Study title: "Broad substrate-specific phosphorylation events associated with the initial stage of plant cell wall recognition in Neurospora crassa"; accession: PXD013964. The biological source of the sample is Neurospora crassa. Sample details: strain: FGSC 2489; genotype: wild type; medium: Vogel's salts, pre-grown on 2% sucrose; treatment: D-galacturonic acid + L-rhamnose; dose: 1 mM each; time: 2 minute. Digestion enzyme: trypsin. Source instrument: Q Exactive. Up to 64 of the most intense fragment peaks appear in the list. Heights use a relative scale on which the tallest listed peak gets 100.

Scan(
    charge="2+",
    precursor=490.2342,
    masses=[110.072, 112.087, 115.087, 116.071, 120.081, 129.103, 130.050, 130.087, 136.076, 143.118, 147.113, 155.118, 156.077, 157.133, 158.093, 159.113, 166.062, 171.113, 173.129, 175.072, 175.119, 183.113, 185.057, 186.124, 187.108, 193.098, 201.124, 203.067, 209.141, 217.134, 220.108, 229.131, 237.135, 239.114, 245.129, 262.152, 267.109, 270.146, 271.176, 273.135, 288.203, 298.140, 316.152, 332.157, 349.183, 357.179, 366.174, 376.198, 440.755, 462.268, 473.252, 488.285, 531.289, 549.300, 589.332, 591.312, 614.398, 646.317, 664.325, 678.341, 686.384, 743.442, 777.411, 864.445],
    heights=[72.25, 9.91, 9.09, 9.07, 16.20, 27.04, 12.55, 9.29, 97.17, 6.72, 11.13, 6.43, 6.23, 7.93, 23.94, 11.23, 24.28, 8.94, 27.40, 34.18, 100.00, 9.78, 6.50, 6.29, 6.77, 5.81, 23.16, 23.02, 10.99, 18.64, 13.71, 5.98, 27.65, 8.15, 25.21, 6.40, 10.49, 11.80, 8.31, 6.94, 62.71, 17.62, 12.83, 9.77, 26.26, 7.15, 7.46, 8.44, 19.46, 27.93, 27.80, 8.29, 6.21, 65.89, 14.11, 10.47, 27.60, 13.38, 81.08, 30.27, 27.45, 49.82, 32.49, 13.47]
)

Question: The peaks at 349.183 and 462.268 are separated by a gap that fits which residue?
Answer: Subtraction gives 113.085, which matches the residue mass of leucine or isoleucine (L/I) (113.084).

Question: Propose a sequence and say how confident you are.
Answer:
  DSLDSLSSR, 90%

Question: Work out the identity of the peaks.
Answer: 175.119 y1; 664.325 y6; 549.300 y5; 175.072 a2; 777.411 y7; 462.268 y4; 349.183 y3; 158.093 y1-NH3; 203.067 b2; 298.140 b3-H2O; 864.445 y8; 646.317 y6-H2O; 316.152 b3; 112.087 imm R-NH3; 332.157 y3-NH3; 185.057 b2-H2O; 262.152 y2; 531.289 y5-H2O